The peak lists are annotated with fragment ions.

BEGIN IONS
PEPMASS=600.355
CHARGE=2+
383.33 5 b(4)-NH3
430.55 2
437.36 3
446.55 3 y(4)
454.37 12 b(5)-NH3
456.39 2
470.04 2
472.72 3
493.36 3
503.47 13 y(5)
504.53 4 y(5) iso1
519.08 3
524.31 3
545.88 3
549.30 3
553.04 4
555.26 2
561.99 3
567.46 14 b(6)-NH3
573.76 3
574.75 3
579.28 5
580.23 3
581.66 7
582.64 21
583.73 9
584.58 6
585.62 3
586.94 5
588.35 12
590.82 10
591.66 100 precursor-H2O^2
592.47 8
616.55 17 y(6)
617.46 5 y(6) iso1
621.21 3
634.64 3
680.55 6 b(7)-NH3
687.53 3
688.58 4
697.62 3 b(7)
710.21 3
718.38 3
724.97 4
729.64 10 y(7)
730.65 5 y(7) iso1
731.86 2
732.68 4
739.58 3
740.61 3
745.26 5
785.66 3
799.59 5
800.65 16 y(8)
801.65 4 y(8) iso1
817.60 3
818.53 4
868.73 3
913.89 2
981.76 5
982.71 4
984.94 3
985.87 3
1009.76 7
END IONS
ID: QSALALLGDLAK
Confidence in the match: 0.99
Modified residues: none
Molecular formula: C53H94N14O17
Theoretical neutral mass: 1198.6921 Da
Bond coverage: 5 of 11
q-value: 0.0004
Protein match: Transportin-1 (SELMODRAFT_175519, D8RYY9)
Protein positions: 682-693
Organism: Selaginella moellendorffii
Observed mass: 1198.695 Da
Residues the ladder does not order: Q1-L4, D9-K12

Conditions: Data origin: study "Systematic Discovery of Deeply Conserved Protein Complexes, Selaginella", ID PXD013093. The analysed material came from Selaginella moellendorffii. Native extract in Tris/NaCl/NP40 buffer; SEC or triple-column ion exchange (PolyWax, PolyWax, PolyCAT) HPLC fractionation; SP3 or ultrafiltration buffer exchange, reduction/alkylation, trypsin digest, C18 desalting; 75 min data-dependent LC-MS/MS on Orbitrap Fusion/Lumos. Conditions of this sample: run type: fraction series; material: green tissue; extract: native protein extract, size exclusion chromatography; fraction: SEC fraction 12. Enzymatic digestion was performed using trypsin. MS instrument: Orbitrap Fusion Lumos. Fragment m/z values are accurate only to about 0.5.